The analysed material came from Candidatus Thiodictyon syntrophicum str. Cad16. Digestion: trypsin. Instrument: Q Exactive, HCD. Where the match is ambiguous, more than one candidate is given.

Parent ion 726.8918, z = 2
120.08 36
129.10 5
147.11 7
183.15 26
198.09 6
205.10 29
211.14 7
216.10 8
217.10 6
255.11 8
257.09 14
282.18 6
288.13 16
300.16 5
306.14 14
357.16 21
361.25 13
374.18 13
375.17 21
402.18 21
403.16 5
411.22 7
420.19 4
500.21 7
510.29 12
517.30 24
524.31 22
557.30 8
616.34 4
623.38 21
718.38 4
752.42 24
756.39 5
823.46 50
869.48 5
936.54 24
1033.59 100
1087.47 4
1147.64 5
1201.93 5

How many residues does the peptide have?
13 amino acid residues.

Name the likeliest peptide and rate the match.
FGTNPIAEVYTIK - 99%

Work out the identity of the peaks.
[(1033.59, "y9"), (823.46, "y7"), (120.08, "imm(F)"), (205.10, "b2"), (183.15, "PI-CO internal"), (752.42, "y6"), (936.54, "y8"), (517.30, "y9^2"), (524.31, "y4"), (402.18, "b4-H2O"), (623.38, "y5"), (288.13, "b3-H2O"), (306.14, "b3"), (361.25, "y3"), (510.29, "PIAEV internal"), (216.10, "TN internal"), (411.22, "PIAE internal"), (500.21, "b5-NH3"), (147.11, "y1"), (211.14, "PI internal"), (282.18, "PIA internal"), (198.09, "TN-H2O internal"), (403.16, "b4-NH3"), (129.10, "y1-H2O"), (1147.64, "y10"), (300.16, "AEV internal"), (420.19, "b4"), (718.38, "precursor-NH3^2")]